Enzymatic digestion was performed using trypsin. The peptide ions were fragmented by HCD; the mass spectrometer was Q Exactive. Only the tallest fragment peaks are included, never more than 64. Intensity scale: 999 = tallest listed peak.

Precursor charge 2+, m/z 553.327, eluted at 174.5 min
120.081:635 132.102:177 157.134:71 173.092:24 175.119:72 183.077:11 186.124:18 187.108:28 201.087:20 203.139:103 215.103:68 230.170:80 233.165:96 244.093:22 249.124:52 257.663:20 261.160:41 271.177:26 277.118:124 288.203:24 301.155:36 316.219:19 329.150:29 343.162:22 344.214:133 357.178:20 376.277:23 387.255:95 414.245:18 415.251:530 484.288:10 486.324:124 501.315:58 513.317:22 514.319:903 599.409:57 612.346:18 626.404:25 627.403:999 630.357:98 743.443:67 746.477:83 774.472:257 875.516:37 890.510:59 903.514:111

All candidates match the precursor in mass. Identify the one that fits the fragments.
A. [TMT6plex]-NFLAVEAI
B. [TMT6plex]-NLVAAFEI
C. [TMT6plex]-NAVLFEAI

Pick C, [TMT6plex]-NAVLFEAI.

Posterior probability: 0.99
Fragment matches: 132.102: y1, 203.139: y2, 344.214: b1, 415.251: b2, 514.319: b3, 627.403: b4, 774.472: b5, 903.514: b6, 316.219: a1, 387.255: a2, 486.324: a3, 599.409: a4, 746.477: a5, 875.516: a6, 173.092: int(EA-CO), 183.077: int(EA-H2O), 201.087: int(EA), 233.165: int(LF-CO), 249.124: int(FE-CO), 261.160: int(LF), 277.118: int(FE), 120.081: imm(F), 230.170: tag ion